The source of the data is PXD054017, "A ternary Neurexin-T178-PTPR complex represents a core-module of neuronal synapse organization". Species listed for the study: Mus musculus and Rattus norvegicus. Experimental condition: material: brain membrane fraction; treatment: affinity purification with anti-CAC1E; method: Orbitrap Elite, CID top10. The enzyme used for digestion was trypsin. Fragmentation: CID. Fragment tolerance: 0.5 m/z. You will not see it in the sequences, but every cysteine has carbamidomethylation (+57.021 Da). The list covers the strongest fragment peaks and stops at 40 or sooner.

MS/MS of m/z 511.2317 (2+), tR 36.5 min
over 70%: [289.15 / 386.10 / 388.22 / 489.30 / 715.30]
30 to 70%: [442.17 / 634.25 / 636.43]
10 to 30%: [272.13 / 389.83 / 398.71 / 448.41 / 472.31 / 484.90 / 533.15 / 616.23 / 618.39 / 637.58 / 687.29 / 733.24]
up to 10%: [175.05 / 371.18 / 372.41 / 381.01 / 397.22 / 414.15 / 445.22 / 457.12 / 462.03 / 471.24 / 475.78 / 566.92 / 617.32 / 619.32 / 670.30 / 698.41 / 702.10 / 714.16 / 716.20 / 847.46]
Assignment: (-17.03)-QNCFTVNR
ID confidence: firm
Modified residues: cyclisation to pyroglutamate on the N-terminus; Formula: C42H64N14O14S; Monoisotopic mass: 1020.4447 Da; Precursor mass error: +4.0 ppm; Bond coverage: 6 of 7; Measured neutral mass: 1020.449 Da; Order taken from the database: Q1-N2
Peaks accounted for: y1+ (175.05); y2-NH3+ (272.13); y2+ (289.15); y3-NH3+ (371.18); b3+ (386.10); y3+ (388.22); y6-H2O++ (389.83); y6++ (398.71); y4-H2O+ (471.24); y4-NH3+ (472.31); y4+ (489.30); b4+ (533.15); b5-H2O+ (616.23); y5-H2O+ (618.39); b5+ (634.25); y5+ (636.43); y5+ isotope (637.58); b6-H2O+ (715.30); b6-H2O+ isotope (716.20); b6+ (733.24); b7+ (847.46)